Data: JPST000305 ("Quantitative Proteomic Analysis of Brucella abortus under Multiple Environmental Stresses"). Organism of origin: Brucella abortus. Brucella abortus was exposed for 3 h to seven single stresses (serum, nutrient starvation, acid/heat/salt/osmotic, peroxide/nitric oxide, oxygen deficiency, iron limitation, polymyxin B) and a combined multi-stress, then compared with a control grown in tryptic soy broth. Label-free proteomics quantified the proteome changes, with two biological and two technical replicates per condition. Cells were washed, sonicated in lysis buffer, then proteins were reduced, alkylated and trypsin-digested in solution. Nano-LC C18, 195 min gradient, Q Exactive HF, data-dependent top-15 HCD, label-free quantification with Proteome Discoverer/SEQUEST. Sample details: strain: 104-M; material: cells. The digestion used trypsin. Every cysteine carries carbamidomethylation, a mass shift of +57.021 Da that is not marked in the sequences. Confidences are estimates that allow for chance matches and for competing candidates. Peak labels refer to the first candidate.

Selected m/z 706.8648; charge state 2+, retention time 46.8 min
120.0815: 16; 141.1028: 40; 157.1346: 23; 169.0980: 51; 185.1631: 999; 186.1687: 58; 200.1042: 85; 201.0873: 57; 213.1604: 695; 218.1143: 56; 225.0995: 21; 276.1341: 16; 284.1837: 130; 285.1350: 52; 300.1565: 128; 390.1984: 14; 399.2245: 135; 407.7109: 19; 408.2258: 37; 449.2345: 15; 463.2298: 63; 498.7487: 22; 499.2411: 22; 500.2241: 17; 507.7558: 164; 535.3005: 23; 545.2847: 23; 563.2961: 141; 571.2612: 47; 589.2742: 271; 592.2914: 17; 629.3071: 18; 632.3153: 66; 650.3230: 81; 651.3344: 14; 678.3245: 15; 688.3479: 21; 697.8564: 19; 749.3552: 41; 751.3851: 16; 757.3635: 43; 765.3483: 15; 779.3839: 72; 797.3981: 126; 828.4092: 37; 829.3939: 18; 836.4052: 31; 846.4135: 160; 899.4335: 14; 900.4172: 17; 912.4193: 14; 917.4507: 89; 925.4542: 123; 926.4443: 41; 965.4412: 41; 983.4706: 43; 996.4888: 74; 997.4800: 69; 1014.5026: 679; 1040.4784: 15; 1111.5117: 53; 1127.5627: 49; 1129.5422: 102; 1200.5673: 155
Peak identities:
- y2, 218.1143
- y5, 589.2742
- y6, 688.3479
- y8, 846.4135
- y9, 917.4507
- y10, 1014.5026
- y10++, 507.7558
- y12, 1200.5673
- b2, 213.1604
- b4, 399.2245
- y2-H2O, 200.1042
- y2-NH3, 201.0873
- y5-H2O, 571.2612
- y8-H2O, 828.4092
- y8-NH3, 829.3939
- y9-H2O, 899.4335
- y9-NH3, 900.4172
- y10-H2O, 996.4888
- y10-NH3, 997.4800
- y10-H2O++, 498.7487
- y10-NH3++, 499.2411
- y11-H2O, 1111.5117
- a2, 185.1631
- parent-H2O++, 697.8564
- internal PA-CO, 141.1028
- internal PA, 169.0980
- internal HS, 225.0995
- internal FQ, 276.1341
- internal LAD, 300.1565
- internal HSFQ, 500.2241
- internal PAGTVH, 563.2961
- F immonium, 120.0815
- a2 13C, 186.1687
ID: VLADPAGTVHSFQA 99%
Formula: C63H97N17O20
Theoretical neutral mass: 1411.7096 Da
Precursor mass error: +3.9 ppm
Bond coverage: 7 of 13
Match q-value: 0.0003
Residues whose order the peaks leave open: V1-L2, A3-D4, G7-T8, H10-F12, Q13-A14